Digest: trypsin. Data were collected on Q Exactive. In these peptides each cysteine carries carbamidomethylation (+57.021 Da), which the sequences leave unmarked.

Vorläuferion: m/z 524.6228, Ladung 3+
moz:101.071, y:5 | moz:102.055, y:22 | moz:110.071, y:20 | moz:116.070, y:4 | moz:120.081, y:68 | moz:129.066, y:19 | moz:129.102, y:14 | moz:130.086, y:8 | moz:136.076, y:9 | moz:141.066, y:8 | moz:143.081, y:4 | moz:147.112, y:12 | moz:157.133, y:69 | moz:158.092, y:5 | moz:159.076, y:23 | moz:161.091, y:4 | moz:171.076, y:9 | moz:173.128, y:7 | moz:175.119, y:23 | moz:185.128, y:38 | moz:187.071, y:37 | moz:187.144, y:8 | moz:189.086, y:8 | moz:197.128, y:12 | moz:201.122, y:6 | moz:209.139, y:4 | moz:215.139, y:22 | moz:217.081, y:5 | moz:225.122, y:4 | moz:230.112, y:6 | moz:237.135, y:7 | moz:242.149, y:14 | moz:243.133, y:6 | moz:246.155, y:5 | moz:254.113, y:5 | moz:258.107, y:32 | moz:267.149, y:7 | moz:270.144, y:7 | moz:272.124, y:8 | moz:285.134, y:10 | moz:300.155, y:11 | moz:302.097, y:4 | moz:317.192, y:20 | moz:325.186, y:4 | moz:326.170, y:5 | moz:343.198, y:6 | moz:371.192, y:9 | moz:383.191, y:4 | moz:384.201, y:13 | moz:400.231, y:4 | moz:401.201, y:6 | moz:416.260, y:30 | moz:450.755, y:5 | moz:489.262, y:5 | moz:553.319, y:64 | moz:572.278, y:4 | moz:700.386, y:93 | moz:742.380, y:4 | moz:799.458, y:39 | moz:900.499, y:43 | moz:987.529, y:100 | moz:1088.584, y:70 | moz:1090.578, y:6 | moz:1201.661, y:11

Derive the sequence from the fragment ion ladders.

The neutral mass is 1570.847 Da for the 3+ precursor at m/z 524.6228.

In the y series, reading runs from the C-terminus and begins at water plus a proton (19.018):
y1 175.119: +156.101 = R
y2 246.155: +71.036 = A
y3 317.192: +71.037 = A
y4 416.260: +99.068 = V
y5 553.319: +137.059 = H
y6 700.386: +147.067 = F
y7 799.458: +99.072 = V
y8 900.499: +101.041 = T
y9 987.529: +87.030 = S
y10 1088.584: +101.055 = T
y11 1201.661: +113.077 = L/I
Taking the last y ion from MH+ leaves 370.19 = a stretch of undetermined residues

b ions: N-terminus first, starting mass one proton (1.007):
b2 185.128: +184.121 = perhaps A + L/I (order unknown)
b3 242.149: +57.021 = G
b4 371.192: +129.043 = E

From these steps alone: <gap 184.121>GELTSTVFHVAAR. L = Leu or Ile.

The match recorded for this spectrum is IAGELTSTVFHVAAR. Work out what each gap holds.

184.121 = IA (calculated 184.121)
Peptide mass: 1570.847 Da (calculated).

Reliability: almost certain
Identified fragments: y1 175.119, y2 246.155, y3 317.192, y4 416.260, y5 553.319, y6 700.386, y7 799.458, y7^2 400.231, y8 900.499, y8^2 450.755, y9 987.529, y10 1088.584, y11 1201.661, b2 185.128, b3 242.149, b4 371.192, y1-NH3 158.092, a2 157.133, a4 343.198, internal AG-CO 101.071, internal AG 129.066, internal AA 143.081, internal GE-CO 159.076, internal TS-CO 161.091, internal TS-H2O 171.076, internal TV-CO 173.128, internal GE 187.071, internal LT-CO 187.144, internal TS 189.086, internal LT-H2O 197.128, internal TV 201.122, internal HV-CO 209.139, internal LT 215.139, internal EL-H2O 225.122, internal HV 237.135, internal EL 243.133, internal AGE 258.107, internal FH 285.134, internal GEL 300.155, internal VFH 384.201, internal GELT 401.201, imm(E) 102.055, imm(H) 110.071, imm(F) 120.081